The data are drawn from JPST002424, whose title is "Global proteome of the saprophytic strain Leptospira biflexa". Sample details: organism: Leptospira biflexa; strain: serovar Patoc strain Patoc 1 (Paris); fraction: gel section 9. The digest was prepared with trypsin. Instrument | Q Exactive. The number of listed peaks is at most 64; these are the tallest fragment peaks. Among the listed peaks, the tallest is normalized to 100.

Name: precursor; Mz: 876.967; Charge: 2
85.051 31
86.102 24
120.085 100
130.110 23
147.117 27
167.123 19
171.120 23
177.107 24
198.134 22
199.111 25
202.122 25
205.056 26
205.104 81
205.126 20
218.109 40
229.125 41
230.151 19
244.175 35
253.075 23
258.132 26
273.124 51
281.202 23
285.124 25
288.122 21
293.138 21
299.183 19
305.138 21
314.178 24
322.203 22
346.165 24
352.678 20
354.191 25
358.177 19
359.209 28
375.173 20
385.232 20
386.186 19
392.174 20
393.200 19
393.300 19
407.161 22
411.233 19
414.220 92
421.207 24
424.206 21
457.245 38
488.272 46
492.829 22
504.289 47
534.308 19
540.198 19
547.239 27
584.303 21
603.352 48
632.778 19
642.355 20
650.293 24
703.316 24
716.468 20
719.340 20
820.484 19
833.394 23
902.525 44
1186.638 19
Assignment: FGASGFGLNWLVGAQTK
ID confidence: probable
Mods: none
Chemical formula: C82H121N21O22
Neutral mass: 1751.919 Da
Marked peaks: 120.085 [a1]; 414.220 [internal LNW]; 205.104 [b2]; 273.124 [internal GASG]; 603.352 [y6]; 504.289 [y5]; 902.525 [y8]; 359.209 [y3-NH3]; 147.117 [y1]; 258.132 [b3-H2O]; 177.107 [a2]; 833.394 [b9-H2O]; 716.468 [y7]; 719.340 [b8-H2O]; 1186.638 [y11]; 230.151 [y2-H2O]; 358.177 [internal GAQT]